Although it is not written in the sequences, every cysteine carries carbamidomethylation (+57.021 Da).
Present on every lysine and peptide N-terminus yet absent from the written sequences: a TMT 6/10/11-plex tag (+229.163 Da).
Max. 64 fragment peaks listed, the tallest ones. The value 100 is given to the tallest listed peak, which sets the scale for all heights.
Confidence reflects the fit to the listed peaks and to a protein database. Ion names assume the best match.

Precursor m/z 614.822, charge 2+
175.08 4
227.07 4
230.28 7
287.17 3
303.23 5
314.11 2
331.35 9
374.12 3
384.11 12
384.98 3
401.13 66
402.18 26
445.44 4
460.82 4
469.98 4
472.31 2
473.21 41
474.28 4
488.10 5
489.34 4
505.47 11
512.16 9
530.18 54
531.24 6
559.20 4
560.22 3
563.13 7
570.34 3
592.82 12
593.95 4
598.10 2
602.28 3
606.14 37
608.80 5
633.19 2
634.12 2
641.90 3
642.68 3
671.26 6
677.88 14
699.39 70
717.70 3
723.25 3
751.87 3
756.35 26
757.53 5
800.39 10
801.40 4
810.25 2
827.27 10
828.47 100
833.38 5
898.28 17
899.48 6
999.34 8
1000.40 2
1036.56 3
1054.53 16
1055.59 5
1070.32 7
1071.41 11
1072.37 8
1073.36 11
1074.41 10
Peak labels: 175.08 is y1 +R, 401.13 is y3 +PE, 530.18 is y4 +E, 756.35 is y6 +PE, 827.27 is y7 +A, 898.28 is y8 +A, 331.35 is b1 +T, 473.21 is b3 +AA, 570.34 is b4 +P, 699.39 is b5 +E, 828.47 is b6 +E, 1054.53 is b8 +PE, 512.16 is y4-H2O, 1036.56 is b8-H2O, 303.23 is a1, 374.12 is a2, 800.39 is a6, 384.11 is b2-H2O or y3-NH3, 606.14 is parent-H2O^2+, 474.28 is b3 iso1, 531.24 is y4 iso1, 757.53 is y6 iso1, 899.48 is y8 iso1, 1055.59 is b8 iso1
Peptide candidates:
* TAAPEEPER - 0.99
Modifications: only the fixed ones | Molecular formula: C49[13C]4H86N13[15N]O19 | Monoisotopic mass: 1227.6298 Da | Share of listed intensity explained: 69% | Cleavages seen: 7 of 8 | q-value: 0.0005 | Protein's organism: Mus musculus | Measured neutral mass: 1227.629 Da | Order taken from the database: P7-E8

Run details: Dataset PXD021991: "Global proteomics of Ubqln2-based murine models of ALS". Organisms in this study: Homo sapiens and Mus musculus. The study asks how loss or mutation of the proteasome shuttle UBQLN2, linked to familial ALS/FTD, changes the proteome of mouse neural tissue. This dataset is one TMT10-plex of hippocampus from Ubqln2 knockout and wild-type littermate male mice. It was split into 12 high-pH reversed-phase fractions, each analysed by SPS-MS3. The sample: material: hippocampus; tmt channels: Ubqln2 knockout and wild type littermates mixed; method: TMT10-plex SPS-MS3, Orbitrap Fusion; fraction: 4. The protease here was trypsin. Fragment ions were generated by CID. Fragment tolerance: 0.5 m/z.